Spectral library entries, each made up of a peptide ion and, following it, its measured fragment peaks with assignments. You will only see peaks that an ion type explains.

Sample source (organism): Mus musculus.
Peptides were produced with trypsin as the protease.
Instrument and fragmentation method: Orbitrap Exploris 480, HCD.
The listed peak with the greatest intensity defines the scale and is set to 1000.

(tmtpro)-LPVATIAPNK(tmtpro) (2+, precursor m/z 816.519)
1. 418.297   1000 "b1"
2. 662.413   937 "y3"
3. 733.450   422 "y4"
4. 390.302   359 "a1"
5. 305.213   346 "tag ion"
6. 970.622   165 "b7"
7. 1214.739   162 "y9"
8. 451.318   152 "y1"
9. 786.502   149 "b5"
10. 614.418   147 "b3"
11. 268.165   122 "PVA internal"
12. 685.454   116 "b4"
13. 369.211   101 "PVAT internal"
14. 899.586   82 "b6"
15. 169.133   79 "PV-28 internal"
16. 947.585   70 "y6"
17. 1018.616   65 "y7"
18. 846.531   59 "y5"
19. 768.493   58 "b5-18"
20. 881.576   53 "b6-18"
21. 565.361   50 "y2"
22. 197.128   48 "PV internal"
23. 645.387   46 "y3-17"
24. 515.349   44 "b2"
25. 586.422   40 "a3"
26. 482.296   39 "PVATI internal"
27. 553.332   38 "PVATIA internal"
28. 357.212   20 "ATIA internal"
29. 871.589   17 "a6"
30. 758.508   16 "a5"
31. 716.428   14 "y4-17"
Match confidence: very strong, 99%

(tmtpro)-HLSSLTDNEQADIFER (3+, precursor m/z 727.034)
1. 442.271   1000 "b1"
2. 564.312   492 "y4"
3. 356.207   464 "b4-18^2+"
4. 750.374   407 "y6"
5. 175.118   379 "y1"
6. 321.697   374 "b3^2+"
7. 878.433   281 "y7"
8. 555.355   275 "b2"
9. 365.212   259 "b4^2+"
10. 679.338   244 "y5"
11. 414.277   207 "a1"
12. 642.386   199 "b3"
13. 451.228   193 "y3"
14. 312.692   188 "b3-18^2+"
15. 221.639   183 "b1^2+"
16. 729.418   167 "b4"
17. 711.408   163 "b4-18"
18. 1122.518   153 "y9 M+1"
19. 278.181   147 "b2^2+"
20. 1338.595   145 "y11 M+1"
21. 1007.473   140 "y8"
22. 1121.518   138 "y9"
23. 1237.545   135 "y10 M+1"
24. 1236.542   113 "y10"
25. 861.406   104 "y7-17"
26. 1337.589   95 "y11"
27. 305.213   93 "tag ion"
28. 529.791   92 "b7^2+"
29. 201.123   89 "LS internal"
30. 463.272   86 "b6-18^2+"
31. 412.749   86 "b5-18^2+"
32. 304.160   81 "y2"
33. 173.128   76 "LS-28 internal"
34. 434.201   74 "y3-17"
35. 120.080   73 "imm F"
36. 1219.521   72 "y10-17"
37. 842.501   71 "b5"
38. 520.786   66 "b7-18^2+"
39. 989.463   62 "y8-18"
40. 586.812   60 "b8^2+"
41. 244.092   57 "NE internal"
42. 270.144   52 "LSS-18 internal"
43. 217.081   48 "TD internal"
44. 624.376   46 "b3-18"
45. 315.129   46 "QAD internal"
46. 277.117   46 "FE internal"
47. 701.424   45 "a4"
48. 860.423   45 "y7-18"
49. 824.492   45 "b5-18"
50. 1320.572   43 "y11-17"
51. 1105.494   43 "y9-17 M+1"
52. 651.835   43 "b9^2+ M+1"
53. 331.123   43 "TDN internal"
54. 287.134   41 "y2-17"
55. 527.361   40 "a2"
56. 1058.576   39 "b7"
57. 249.122   37 "FE-28 internal"
58. 1104.494   37 "y9-17"
59. 651.334   36 "b9^2+"
60. 421.754   35 "b5^2+"
61. 814.506   33 "a5"
62. 158.092   31 "y1-17"
63. 359.118   31 "DNE internal"
64. 430.715   31 "y7-18^2+"
65. 614.390   31 "a3"
66. 547.285   30 "y4-17"
67. 215.138   29 "LT internal"
68. 288.154   29 "LSS internal"
69. 226.081   28 "NE-18 internal"
70. 189.086   28 "TD-28 internal"
71. 460.165   27 "TDNE internal"
Match confidence: very strong, 99%

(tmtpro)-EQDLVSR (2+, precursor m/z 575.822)
1. 474.301   1000 "y4"
2. 677.340   801 "b3"
3. 175.118   462 "y1"
4. 790.424   333 "b4"
5. 717.385   237 "y6"
6. 245.123   215 "y2-17"
7. 158.092   125 "y1-17"
8. 434.255   120 "b1"
9. 262.150   105 "y2"
10. 244.091   93 "QD internal"
11. 889.494   85 "b5"
12. 361.218   82 "y3"
13. 589.327   69 "y5"
14. 562.313   68 "b2"
15. 357.175   58 "QDL internal"
16. 566.816   57 "precursor-18^2+"
17. 572.300   54 "y5-17"
18. 762.430   43 "a4"
19. 700.360   42 "y6-17"
20. 344.191   41 "y3-17"
21. 456.290   39 "y4-18"
22. 305.212   34 "tag ion"
23. 456.243   33 "QDLV internal"
24. 457.274   31 "y4-17"
25. 699.372   30 "y6-18"
26. 861.499   29 "a5"
27. 157.108   29 "y1-18"
28. 244.139   27 "y2-18"
29. 187.107   25 "VS internal"
30. 229.117   21 "DL internal"
31. 959.487   19 "b6-17"
Match confidence: very strong, 99%

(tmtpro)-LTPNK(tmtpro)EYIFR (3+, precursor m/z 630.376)
1. 175.118   1000 "y1"
2. 1370.772   714 "y8"
3. 519.345   706 "b2"
4. 418.297   637 "b1"
5. 598.332   598 "y4"
6. 646.395   522 "b6^2+"
7. 136.075   517 "imm Y"
8. 120.080   371 "imm F"
9. 305.212   342 "tag ion"
10. 727.928   335 "b7^2+"
11. 685.889   327 "y8^2+"
12. 390.302   256 "a1"
13. 736.414   235 "y9^2+"
14. 305.160   233 "y2-17"
15. 727.374   213 "y5"
16. 1471.815   207 "y9"
17. 581.874   183 "b5^2+"
18. 322.186   162 "y2"
19. 158.092   148 "y1-17"
20. 773.443   97 "PNK(tmtpro)E internal"
21. 784.467   97 "b8^2+"
22. 435.269   93 "y3"
23. 1353.742   75 "y8-17"
24. 157.108   72 "y1-18"
25. 730.437   68 "b4"
Match confidence: very strong, 99%